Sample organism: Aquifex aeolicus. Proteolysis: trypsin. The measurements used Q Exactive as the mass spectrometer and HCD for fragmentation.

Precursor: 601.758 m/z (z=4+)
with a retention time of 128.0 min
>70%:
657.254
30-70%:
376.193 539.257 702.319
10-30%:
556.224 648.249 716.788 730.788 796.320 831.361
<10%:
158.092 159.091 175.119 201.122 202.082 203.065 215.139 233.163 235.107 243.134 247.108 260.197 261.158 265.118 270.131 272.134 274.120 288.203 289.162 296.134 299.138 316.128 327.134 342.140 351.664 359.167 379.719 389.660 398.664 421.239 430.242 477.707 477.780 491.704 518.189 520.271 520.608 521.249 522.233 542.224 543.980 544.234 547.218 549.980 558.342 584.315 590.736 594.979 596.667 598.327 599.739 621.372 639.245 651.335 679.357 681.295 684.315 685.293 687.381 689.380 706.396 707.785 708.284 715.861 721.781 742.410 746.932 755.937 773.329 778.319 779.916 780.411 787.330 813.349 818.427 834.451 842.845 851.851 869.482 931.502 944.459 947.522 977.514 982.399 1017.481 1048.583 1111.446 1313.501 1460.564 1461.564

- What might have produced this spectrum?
  EREEHDWESDFLEYYSNR (confidence 0.99)

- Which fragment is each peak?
  158.092: y1-NH3+, 159.091: Imm-W, 175.119: y1+, 202.082: internal SN, 203.065: internal SD, 215.139: internal LE-CO, 233.163: internal FL-CO, 243.134: internal LE, 261.158: internal FL, 270.131: y4++, 272.134: y2-NH3+, 289.162: y2+, 299.138: internal YY-CO, 316.128: internal WE, 327.134: internal YY, 351.664: y5++, 359.167: y3-NH3+, 376.193: y3+, 389.660: b6-H2O++, 398.664: b6++, 491.704: b7++, 518.189: internal DWES, 521.249: y4-H2O+, 522.233: y4-NH3+, 539.257: y4+, 544.234: b4+, 547.218: b8-H2O++, 556.224: b8++, 590.736: b9-H2O++, 599.739: b9++, 648.249: b10-H2O++, 657.254: b10++, 681.295: b5+, 684.315: y5-H2O+, 685.293: y5-NH3+, 702.319: y5+, 721.781: b11-H2O++, 730.788: b11++, 787.330: b12++, 796.320: b6+, 813.349: y6-H2O+, 831.361: y6+, 842.845: b13-H2O++, 851.851: b13++, 982.399: b7+, 1111.446: b8+, 1313.501: b10+, 1460.564: b11+, 1461.564: b11+ isotope

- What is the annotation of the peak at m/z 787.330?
  m/z 787.330 represents b12++, namely the first 12 residues (EREEHDWESDFL), charge 2+.

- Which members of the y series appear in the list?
  y1, y2, y3, y4, y5 and y6.